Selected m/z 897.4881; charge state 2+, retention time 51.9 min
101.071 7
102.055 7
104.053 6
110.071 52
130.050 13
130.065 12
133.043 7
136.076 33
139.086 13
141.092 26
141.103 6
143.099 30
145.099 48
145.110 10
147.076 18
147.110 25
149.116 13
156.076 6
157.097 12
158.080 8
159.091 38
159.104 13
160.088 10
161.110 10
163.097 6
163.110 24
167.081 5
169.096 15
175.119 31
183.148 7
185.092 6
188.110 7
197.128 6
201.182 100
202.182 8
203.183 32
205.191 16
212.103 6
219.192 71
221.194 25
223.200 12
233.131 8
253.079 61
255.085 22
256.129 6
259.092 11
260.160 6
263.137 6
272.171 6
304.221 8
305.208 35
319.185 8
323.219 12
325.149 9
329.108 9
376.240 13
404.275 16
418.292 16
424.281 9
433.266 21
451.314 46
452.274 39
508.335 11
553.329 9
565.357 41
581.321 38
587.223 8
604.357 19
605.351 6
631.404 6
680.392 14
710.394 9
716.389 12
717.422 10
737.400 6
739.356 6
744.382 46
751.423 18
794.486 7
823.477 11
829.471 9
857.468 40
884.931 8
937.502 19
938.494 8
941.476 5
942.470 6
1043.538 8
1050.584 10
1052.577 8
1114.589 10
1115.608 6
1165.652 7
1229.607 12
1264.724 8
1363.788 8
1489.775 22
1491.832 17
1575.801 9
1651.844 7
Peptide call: [+304.2054]-FEYLWADGGK[+304.2054] - almost certain
Mods: an iTRAQ 8-plex tag on the N-terminus and an iTRAQ 8-plex tag on K10
Elemental formula: C71[13C]14H124N18[15N]2O22
Theoretical neutral mass: 1792.9609 Da
Mass error: +0.4 ppm
Backbone bonds with an ion: 9 of 9
Source protein: Putative MOB kinase activator-like 3 (C7M84_023996, A0A423U2B2)
Position in protein: 98-107
Species: Penaeus vannamei
Observed mass: 1792.962 Da
Order not shown by the fragments: none
Peak annotations: y1 = 451.31, b3 = 744.38, y3 = 565.36, b4 = 857.47, b1 = 452.27, immonium W = 159.09, b2 = 581.32, immonium Y = 136.08, y6 = 937.50, y5 = 751.42, y4 = 680.39, b7 = 1229.61, a3 = 716.39, y2 = 508.34, b6 = 1114.59, y7 = 1050.58, a1 = 424.28, a4 = 829.47, a2 = 553.33, b5 = 1043.54, immonium E = 102.06

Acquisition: Sample source (organism): Penaeus vannamei. Sample details: material: hepatopancreas; treatment: white spot syndrome virus infection; time: 12 h post infection. Protease: trypsin. MS instrument: Q Exactive HF.